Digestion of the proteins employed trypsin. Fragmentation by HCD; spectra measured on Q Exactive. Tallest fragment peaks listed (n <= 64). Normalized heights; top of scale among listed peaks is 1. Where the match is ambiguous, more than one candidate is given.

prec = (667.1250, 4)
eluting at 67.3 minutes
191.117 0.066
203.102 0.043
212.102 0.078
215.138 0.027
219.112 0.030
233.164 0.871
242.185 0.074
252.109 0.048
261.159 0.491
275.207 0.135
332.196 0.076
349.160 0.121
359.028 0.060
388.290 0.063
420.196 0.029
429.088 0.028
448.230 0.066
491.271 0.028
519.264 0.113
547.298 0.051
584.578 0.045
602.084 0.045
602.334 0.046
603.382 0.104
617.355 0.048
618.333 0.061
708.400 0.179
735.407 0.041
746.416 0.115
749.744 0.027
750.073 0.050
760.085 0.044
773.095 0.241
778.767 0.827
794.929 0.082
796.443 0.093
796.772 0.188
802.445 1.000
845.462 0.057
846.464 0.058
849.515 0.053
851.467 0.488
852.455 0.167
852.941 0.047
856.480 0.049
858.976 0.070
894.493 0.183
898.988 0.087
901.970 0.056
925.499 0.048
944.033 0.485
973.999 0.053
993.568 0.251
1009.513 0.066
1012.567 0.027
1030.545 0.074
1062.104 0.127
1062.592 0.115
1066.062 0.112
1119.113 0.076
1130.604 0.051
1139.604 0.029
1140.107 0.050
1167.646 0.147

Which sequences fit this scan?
{"IFAPNHVVAKSRFWYFVSQLKK": "high, 99%"}

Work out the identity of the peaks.
275.207,y2
388.290,y3
603.382,y5
849.515,y7
794.929,y12²⁺
858.976,y13²⁺
894.493,y14²⁺
944.033,y15²⁺
993.568,y16²⁺
1062.104,y17²⁺
708.400,y17³⁺
1119.113,y18²⁺
746.416,y18³⁺
1167.646,y19²⁺
778.767,y19³⁺
802.445,y20³⁺
602.084,y20⁴⁺
851.467,y21³⁺
261.159,b2
332.196,b3
1139.604,b19²⁺
973.999,b16-NH3²⁺
1130.604,b19-H2O²⁺
233.164,a2
191.117,internal-FA-CO
212.102,internal-PN
219.112,internal-FA
242.185,internal-LK
252.109,internal-NH
349.160,internal-PNH
420.196,internal-APNH
448.230,internal-PNHV
547.298,internal-PNHVV
618.333,internal-PNHVVA
602.334,y20⁴⁺+i
1140.107,b19²⁺+i